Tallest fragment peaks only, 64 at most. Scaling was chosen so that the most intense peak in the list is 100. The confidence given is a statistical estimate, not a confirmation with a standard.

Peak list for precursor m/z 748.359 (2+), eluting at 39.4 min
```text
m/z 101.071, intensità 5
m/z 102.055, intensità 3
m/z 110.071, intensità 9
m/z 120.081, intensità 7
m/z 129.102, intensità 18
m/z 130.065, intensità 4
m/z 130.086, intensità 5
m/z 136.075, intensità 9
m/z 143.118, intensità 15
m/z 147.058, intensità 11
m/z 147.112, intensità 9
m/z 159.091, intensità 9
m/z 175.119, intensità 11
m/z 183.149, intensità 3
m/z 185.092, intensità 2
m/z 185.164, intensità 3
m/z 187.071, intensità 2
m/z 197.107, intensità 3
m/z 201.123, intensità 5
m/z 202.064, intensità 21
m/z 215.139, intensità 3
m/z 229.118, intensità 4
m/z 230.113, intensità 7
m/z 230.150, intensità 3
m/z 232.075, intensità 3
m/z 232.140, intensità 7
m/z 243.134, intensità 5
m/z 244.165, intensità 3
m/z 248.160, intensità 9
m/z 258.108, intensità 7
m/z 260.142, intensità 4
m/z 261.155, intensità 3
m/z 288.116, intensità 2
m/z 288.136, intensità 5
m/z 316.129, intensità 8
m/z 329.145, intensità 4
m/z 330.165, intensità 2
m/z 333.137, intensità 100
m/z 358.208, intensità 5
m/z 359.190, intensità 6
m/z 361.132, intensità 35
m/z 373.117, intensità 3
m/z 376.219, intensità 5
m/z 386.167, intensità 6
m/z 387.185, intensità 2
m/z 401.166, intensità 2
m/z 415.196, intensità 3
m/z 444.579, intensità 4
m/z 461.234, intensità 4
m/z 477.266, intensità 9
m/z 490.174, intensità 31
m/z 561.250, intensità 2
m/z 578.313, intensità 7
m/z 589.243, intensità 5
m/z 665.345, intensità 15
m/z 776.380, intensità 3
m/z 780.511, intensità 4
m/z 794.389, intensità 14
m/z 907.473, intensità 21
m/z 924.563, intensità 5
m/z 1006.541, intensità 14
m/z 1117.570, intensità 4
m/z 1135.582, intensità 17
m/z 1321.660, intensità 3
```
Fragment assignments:
  147.11 y1
  248.16 y2
  376.22 y3
  477.27 y4
  578.31 y5
  665.35 y6
  794.39 y7
  907.47 y8
  1006.54 y9
  1135.58 y10
  1321.66 y11
  361.13 b2
  490.17 b3
  589.24 b4
  129.10 y1-H2O
  130.09 y1-NH3
  230.15 y2-H2O
  358.21 y3-H2O
  359.19 y3-NH3
  776.38 y7-H2O
  1117.57 y10-H2O
  147.06 a1
  333.14 a2
  561.25 a4
  201.12 int EV-CO
  215.14 int LE-CO
  229.12 int EV
  230.11 int TQ
  243.13 int LE
  288.14 int WE-CO
  316.13 int WE
  330.17 int LES
  415.20 int WEV
  101.07 imm. Q
  102.06 imm. E
  159.09 imm. W
Peptide: (carb)-MWEVLESTTQTK (99%)
Chemical formula: C64H102N16O23S | Calculated monoisotopic mass: 1494.7024 Da | Organism: Homo sapiens | Precursor neutral mass: 1494.703 Da | Residues whose order the peaks leave open: none

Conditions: Sample species: Homo sapiens. Conditions of this sample: clinical group: histologically normal; time: fetal; material: brain; extract: SDS-PAGE gel protein fractionation; method: gel fractionation, LTQ Orbitrap Velos; fraction: 07. Proteins were digested with trypsin. Fragmentation mode: HCD.